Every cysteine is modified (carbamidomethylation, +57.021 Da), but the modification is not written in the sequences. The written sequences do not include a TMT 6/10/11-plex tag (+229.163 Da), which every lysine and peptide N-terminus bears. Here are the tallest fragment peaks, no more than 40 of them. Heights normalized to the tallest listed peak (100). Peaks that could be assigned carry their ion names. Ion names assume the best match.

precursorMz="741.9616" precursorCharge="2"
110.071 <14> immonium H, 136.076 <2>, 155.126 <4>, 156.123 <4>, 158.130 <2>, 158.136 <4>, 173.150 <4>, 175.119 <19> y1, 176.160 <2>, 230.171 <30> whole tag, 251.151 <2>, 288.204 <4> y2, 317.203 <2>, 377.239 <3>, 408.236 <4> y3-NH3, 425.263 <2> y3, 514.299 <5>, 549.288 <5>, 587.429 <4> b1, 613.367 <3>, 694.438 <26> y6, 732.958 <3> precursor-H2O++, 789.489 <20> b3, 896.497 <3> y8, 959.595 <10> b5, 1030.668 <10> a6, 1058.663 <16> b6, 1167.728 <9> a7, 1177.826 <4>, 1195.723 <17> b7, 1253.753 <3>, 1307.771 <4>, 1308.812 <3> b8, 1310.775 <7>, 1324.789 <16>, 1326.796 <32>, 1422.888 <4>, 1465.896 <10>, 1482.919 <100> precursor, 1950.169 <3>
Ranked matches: {"KSDLGVHLR": "99%"}
Elemental formula: C60[13C]8H117N17[15N]2O17
Matched intensity: 70%
Backbone bonds with an ion: 6 of 8
From protein: Transcriptional repressor CTCF (CTCF, P49711)
Residues: 449-457
Protein's organism: Homo sapiens
Stretches of unproven order: S2-D3, L4-G5

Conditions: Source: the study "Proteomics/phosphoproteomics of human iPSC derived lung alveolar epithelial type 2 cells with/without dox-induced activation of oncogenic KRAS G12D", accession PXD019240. Organism of origin: Homo sapiens. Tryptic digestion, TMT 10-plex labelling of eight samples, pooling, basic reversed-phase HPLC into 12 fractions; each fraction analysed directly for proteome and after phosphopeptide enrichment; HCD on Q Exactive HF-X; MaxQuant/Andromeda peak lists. The peptides result from digestion with trypsin. MS instrument: Q Exactive HF-X. Fragment m/z values are singly charged equivalents where a charge could be assigned, and as recorded otherwise.